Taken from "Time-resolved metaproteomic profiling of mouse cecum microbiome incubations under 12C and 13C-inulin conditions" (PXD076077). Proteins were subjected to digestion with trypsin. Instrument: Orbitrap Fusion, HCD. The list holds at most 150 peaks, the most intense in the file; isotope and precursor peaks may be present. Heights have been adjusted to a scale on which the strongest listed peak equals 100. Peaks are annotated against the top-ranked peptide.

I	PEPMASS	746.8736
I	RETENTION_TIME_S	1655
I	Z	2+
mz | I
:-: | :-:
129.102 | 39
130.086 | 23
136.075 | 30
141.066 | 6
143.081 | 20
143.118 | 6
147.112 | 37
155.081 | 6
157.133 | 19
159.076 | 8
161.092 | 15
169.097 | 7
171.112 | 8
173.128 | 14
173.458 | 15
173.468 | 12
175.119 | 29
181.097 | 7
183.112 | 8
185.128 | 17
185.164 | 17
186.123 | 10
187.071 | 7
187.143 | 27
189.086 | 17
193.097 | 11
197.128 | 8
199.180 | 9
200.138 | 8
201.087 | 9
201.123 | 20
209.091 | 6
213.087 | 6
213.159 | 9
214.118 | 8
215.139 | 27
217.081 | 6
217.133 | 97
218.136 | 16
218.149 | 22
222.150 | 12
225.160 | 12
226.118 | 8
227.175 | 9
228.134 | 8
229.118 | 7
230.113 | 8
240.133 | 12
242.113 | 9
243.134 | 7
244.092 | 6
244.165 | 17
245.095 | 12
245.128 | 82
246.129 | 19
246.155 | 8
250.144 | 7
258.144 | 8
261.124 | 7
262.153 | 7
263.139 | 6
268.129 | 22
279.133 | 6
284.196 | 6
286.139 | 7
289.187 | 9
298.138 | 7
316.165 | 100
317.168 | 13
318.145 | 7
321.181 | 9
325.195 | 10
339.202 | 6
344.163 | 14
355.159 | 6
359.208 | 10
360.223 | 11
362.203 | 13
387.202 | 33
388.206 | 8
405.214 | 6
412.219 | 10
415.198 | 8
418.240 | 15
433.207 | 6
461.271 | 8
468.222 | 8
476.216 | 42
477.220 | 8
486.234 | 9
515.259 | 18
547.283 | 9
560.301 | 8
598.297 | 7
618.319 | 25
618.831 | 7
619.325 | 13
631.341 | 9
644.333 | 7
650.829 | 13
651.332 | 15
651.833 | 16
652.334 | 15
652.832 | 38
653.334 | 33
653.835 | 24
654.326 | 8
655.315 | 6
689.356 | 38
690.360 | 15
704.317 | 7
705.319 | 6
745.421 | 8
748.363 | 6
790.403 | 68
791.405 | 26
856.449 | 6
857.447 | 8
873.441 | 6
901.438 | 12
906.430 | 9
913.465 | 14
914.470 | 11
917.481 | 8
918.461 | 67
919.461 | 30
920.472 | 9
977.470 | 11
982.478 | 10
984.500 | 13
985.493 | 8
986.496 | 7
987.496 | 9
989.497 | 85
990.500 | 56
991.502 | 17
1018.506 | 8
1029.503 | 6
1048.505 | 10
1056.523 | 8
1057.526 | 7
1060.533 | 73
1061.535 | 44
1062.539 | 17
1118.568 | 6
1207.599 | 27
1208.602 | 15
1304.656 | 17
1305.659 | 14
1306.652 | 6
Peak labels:
175.119: y1 +R
246.155: y2 +A
418.240: y4 +TA
547.283: y5 +E
618.319: y6 +A
689.356: y7 +A
790.403: y8 +T
918.461: y9 +Q
989.497: y10 +A
1060.533: y11 +A
1207.599: y12 +F
1304.656: y13 +P
652.832: y13++
189.086: b2 +ST
286.139: b3 +P
433.207: b4 +F
901.438: y9-NH3
268.129: b3-H2O
415.198: b4-H2O
486.234: b5-H2O
161.092: a2
258.144: a3
405.214: a4
316.165: internal PFA
387.202: internal PFAA
515.259: internal PFAAQ
317.168: internal PFA isotope
388.206: internal PFAA isotope
619.325: y6 isotope
653.334: y13++ isotope
653.835: y13++ 2nd isotope
690.360: y7 isotope
791.405: y8 isotope
919.461: y9 isotope
920.472: y9 2nd isotope
990.500: y10 isotope
991.502: y10 2nd isotope
1061.535: y11 isotope
1062.539: y11 2nd isotope
1208.602: y12 isotope
1305.659: y13 isotope
1306.652: y13 2nd isotope
Proposed sequence: STPFAAQTAAETAAR [secure]
Chemical formula: C63H101N19O23
Mass error: +0.6 ppm
Matched intensity: 45%
Observed mass: 1491.733 Da